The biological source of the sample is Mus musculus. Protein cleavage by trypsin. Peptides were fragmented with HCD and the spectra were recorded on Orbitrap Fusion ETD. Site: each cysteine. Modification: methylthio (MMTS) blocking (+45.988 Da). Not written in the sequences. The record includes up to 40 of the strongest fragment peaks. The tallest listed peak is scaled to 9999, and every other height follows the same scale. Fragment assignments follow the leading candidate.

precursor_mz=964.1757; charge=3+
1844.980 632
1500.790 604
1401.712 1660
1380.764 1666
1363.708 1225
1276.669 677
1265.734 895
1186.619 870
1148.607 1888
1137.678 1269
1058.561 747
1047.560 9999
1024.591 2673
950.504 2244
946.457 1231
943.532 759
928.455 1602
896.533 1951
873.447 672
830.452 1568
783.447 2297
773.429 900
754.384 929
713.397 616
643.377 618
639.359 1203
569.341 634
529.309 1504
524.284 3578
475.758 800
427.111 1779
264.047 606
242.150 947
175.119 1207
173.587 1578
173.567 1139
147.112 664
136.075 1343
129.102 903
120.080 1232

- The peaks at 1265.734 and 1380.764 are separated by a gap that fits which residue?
  The gap comes to 115.030. The residue that fits is aspartate (D), residue mass 115.027.

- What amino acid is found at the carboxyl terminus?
  It is arginine (R).

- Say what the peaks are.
  1047.560 -> y9, 524.284 -> y9^2, 1024.591 -> b10, 783.447 -> b8, 950.504 -> y8, 896.533 -> b9, 1148.607 -> y10, 1380.764 -> b14, 1137.678 -> b11, 120.080 -> b2-NH3^2, 1363.708 -> y12, 175.119 -> y1, 639.359 -> y5, 242.150 -> internal LQ, 754.384 -> y6, 1265.734 -> b13, 475.758 -> y8^2, 1276.669 -> y11, 569.341 -> b11^2

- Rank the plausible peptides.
  1. RVLSQAGALQLGADFSQTPPVDDVLHR 0.99

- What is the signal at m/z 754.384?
  m/z: 754.384 | Ion: y6 | Description: the last 6 residues (DDVLHR), charge 1+

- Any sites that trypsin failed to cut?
  After R1; 1 in total.